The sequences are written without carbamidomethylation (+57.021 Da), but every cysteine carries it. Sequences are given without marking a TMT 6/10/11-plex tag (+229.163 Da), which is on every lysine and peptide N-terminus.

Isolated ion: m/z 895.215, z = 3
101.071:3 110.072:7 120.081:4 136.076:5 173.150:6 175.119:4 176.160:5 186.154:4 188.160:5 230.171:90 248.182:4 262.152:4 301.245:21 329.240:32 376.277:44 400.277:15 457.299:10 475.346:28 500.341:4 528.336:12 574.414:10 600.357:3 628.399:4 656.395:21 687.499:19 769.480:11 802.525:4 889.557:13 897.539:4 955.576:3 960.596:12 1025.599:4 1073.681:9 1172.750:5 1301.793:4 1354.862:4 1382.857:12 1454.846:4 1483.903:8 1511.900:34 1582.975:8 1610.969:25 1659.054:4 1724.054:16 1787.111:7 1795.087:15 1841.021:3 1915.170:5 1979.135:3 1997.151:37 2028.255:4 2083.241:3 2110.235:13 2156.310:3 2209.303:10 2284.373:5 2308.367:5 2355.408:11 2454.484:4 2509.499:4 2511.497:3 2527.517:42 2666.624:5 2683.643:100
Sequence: VAGAQIQGAKEVLASDLVVK (99%)
Molecular formula: C112[13C]12H214N27[15N]3O34 | Calculated mass: 2682.6252 Da | Bond coverage: 18 of 19 | From protein: NAD(P) transhydrogenase, mitochondrial (NNT, Q13423) | Position in protein: 108-127 | Order not fixed by the main ion series: G8-A9
Assignments: immonium Q at 101.071 | tag ion at 230.171 | a1+ at 301.245 | b1+ at 329.240 | y1+ at 376.277 | b2+ at 400.277 | b3+ at 457.299 | y2+ at 475.346 | a4+ at 500.341 | b4+ at 528.336 | y3+ at 574.414 | a5+ at 628.399 | b5+ at 656.395 | y4+ at 687.499 | b6+ at 769.480 | y5+ at 802.525 | y6+ at 889.557 | b7+ at 897.539 | y7+ at 960.596 | b9+ at 1025.599 | y8+ at 1073.681 | y9+ at 1172.750 | y10+ at 1301.793 | a10+ at 1354.862 | b10+ at 1382.857 | a11+ at 1483.903 | b11+ at 1511.900 | a12+ at 1582.975 | b12+ at 1610.969 | y11+ at 1659.054 | b13+ at 1724.054 | y13+ at 1787.111 | b14+ at 1795.087 | y14+ at 1915.170 | b16-H2O+ at 1979.135 | b16+ at 1997.151 | y15+ at 2028.255 | b17+ at 2110.235 | y16+ at 2156.310 | b18+ at 2209.303 | y18+ at 2284.373 | b19+ at 2308.367 | y19+ at 2355.408 | precursor+ at 2683.643

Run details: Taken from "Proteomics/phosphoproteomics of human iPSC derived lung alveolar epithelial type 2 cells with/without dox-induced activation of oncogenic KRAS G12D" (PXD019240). Sample source (organism): Homo sapiens. Sample details: strain: iPSC line with NKX2-1 GFP and SFTPC tdTomato reporters; material: iPSC-derived alveolar epithelial type 2 cells; genotype: doxycycline-inducible KRAS G12D in AAVS1; extract: whole proteome; tmt mix: doxycycline vs vehicle. Digestion enzyme: trypsin. Data were collected on Q Exactive HF-X. Processing: isotope clusters collapsed and converted to charge 1; other peaks left as measured.